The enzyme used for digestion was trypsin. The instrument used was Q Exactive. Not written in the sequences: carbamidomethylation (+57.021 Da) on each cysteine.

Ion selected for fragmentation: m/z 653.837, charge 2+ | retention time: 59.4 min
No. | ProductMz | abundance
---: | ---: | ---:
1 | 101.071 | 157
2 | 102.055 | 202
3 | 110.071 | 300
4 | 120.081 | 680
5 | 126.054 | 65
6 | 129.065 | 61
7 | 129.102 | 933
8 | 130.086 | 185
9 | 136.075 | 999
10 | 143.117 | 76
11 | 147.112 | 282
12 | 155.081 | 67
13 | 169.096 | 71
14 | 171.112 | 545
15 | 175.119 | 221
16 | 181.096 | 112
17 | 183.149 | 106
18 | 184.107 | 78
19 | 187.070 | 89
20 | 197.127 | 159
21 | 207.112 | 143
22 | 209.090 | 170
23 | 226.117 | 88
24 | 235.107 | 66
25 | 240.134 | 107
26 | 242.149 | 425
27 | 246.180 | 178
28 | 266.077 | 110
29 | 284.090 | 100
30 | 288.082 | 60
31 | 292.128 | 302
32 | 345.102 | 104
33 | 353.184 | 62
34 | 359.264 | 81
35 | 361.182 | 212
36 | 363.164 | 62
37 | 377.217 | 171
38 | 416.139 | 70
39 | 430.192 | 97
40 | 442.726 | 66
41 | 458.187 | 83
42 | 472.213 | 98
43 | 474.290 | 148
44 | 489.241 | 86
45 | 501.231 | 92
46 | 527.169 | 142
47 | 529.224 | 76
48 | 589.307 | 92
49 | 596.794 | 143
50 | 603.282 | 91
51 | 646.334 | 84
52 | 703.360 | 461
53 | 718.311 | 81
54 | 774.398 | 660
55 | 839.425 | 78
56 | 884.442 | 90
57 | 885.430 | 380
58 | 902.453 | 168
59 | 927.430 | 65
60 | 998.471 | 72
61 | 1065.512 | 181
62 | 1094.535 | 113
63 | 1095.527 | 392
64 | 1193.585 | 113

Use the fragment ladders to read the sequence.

With a charge of 2+, the precursor at m/z 653.837 amounts to 1305.659 Da as a neutral molecule.

y series, read from the C-terminus, starting from water plus a proton (19.018):
y1 147.112: +128.094 = K
y2 246.180: +99.068 = V
y3 359.264: +113.084 = L/I
y4 474.290: +115.026 = D
y6 646.334: +172.044 = a gap that may be D + G (this step gives no order)
y7 703.360: +57.026 = G
y8 774.398: +71.038 = A
y9 902.453: +128.055 = Q
y10 1065.512: +163.059 = Y
y(n) 1193.585: +128.073 = a gap that may be Q, or A + G (this step gives no order)
MH+ exceeds the last y ion by 113.08, corresponding to L/I

b series (read from the N-terminus; start 1.007, a proton):
b2 171.112: +170.105 = a gap that may be A + V, or G + L/I (this step gives no order)
b3 242.149: +71.037 = A

b 171.112 plus y 1193.585 differs from the neutral mass plus two protons by 57.02 = G

From these steps alone: LGAYQAG{172.044}DLVK. L is written for L/I.

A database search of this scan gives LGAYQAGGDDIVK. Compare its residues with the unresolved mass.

Gap 172.044 -> GD (172.048)
Total: 1305.656 Da calculated, 1305.659 Da from the precursor.

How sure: 99%
Fragment matches: 147.112 is y1; 246.180 is y2; 359.264 is y3; 474.290 is y4; 646.334 is y6; 703.360 is y7; 774.398 is y8; 902.453 is y9; 1065.512 is y10; 1193.585 is y12; 171.112 is b2; 242.149 is b3; 129.102 is y1-H2O; 130.086 is y1-NH3; 884.442 is y9-H2O; 885.430 is y9-NH3; 442.726 is y9-H2O^2; 143.117 is a2; 129.065 is int(GA); 207.112 is int(AY-CO); 235.107 is int(AY); 288.082 is int(GDD); 292.128 is int(YQ); 345.102 is int(GGDD); 363.164 is int(AYQ); 101.071 is imm Q; 136.075 is imm Y